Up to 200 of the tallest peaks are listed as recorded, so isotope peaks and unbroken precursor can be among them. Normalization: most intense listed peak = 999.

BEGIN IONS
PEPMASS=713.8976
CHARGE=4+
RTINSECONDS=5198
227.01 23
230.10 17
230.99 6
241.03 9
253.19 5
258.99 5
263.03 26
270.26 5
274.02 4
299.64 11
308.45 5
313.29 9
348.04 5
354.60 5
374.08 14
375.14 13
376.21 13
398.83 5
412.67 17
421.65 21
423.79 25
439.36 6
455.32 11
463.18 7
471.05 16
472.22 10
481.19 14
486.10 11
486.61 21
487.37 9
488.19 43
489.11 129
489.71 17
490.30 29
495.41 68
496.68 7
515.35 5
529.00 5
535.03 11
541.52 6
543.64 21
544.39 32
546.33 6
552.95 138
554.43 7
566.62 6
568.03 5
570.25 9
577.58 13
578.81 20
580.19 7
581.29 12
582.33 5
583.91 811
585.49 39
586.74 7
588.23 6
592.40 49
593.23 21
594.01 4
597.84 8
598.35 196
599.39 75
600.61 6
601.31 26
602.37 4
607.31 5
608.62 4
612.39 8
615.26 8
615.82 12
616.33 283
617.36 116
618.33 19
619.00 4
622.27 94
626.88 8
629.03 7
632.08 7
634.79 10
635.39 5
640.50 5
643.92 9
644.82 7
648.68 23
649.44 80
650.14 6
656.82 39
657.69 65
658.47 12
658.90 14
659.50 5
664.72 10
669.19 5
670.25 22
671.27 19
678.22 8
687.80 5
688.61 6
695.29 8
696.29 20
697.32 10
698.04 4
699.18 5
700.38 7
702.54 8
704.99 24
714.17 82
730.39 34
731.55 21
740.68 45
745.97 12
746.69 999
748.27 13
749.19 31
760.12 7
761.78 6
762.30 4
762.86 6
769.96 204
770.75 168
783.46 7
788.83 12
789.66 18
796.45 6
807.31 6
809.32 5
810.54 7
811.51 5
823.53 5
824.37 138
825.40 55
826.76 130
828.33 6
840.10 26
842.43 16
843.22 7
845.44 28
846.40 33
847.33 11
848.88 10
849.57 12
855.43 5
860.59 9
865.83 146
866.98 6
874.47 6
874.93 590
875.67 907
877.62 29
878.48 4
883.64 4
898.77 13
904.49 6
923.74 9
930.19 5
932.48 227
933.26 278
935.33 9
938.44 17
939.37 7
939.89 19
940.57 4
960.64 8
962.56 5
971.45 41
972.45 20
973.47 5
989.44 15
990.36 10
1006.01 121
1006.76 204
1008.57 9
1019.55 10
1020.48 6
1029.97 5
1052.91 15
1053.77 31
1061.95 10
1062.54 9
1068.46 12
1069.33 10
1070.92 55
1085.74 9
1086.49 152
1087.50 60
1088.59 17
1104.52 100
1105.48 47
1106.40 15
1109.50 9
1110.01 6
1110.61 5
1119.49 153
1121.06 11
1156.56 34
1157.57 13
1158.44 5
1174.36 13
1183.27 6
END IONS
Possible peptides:
1. EEK[TMT6plex]PEFDPILLRPVDDLELTVR, probability 99%
Molecular formula: C126[13C]4H211N30[15N]O40; Monoisotopic mass: 2851.5534 Da; Mass error: +2.8 ppm; Bond coverage: 11 of 21; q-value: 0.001; Taxon: Escherichia coli; Measured neutral mass: 2851.561 Da; Order not shown by the fragments: E1-K3, P4-E5, P13-D15, L17-E18, L19-R22
Fragment assignments:
y19(3+)	746.69
y15(3+)	583.91
y15(2+)	874.93
b3	616.33
y16(2+)	932.48
y13(2+)	769.96
b3-H2O	598.35
y19(2+)	1119.49
b7-H2O	1086.49
b7(2+)	552.95
b5-H2O	824.37
y14(2+)	826.76
y17(2+)	1006.01
b7	1104.52
y16(3+)	622.27
b3-H2O iso1	599.39
b6(2+)	495.41
b7 iso1	1105.48
y4	488.19
b6-H2O	971.45
y11(2+)	656.82
y6	730.39
y10	1156.56
y7	845.44
b8(2+)	601.31
y6 iso1	731.55
b4-NH3	696.29
y10 iso1	1157.57
b4-NH3 iso1	697.32

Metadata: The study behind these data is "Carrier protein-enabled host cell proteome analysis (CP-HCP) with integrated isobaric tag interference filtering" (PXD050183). Species: Escherichia coli. Conditions of this sample: strain: DH5-alpha; material: cell lysate digest; medium: LB broth. Peptides were generated by digestion with trypsin. Fragmentation was carried out by CID, with Orbitrap Fusion as the instrument. MS2 resolution: low (0.5 m/z tolerance).